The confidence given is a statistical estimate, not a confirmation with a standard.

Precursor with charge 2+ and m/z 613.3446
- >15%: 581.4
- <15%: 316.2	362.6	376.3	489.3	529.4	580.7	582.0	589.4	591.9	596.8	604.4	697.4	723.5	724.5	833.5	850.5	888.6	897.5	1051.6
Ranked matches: {"(tmt)-VAELM(ox)VYR": "probable, 90%"}
Modifications: a TMT 6/10/11-plex tag on the N-terminus and oxidation on M5; Elemental formula: C52[13C]4H93N12[15N]O15S; Theoretical neutral mass: 1224.6739 Da; Precursor mass error: +0.6 ppm; Intensity explained: 5%; Bond coverage: 3 of 7; Protein match: TELO2-interacting protein 1 homolog (TTI1, O43156); Species: Homo sapiens; Order not shown by the fragments: V1-E3, L4-V6
Ion assignments:
ion	m/z
b3	529.4
parent-H2O++	604.4
b6	888.6
b7	1051.6

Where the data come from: Sample from Homo sapiens. Experimental condition: run type: fraction series; strain: Jurkat; material: cells; health: T-cell acute lymphoblastic leukemia cell line; time: 4 hours; tmt channels: vehicle (DMSO) x3, ALV1 1 µM, ALV2 1 µM; fraction: 14. Digestion protease: trypsin. Mass spectrometer Orbitrap Fusion Lumos, fragmentation CID. Fragment m/z values are accurate only to about 0.5.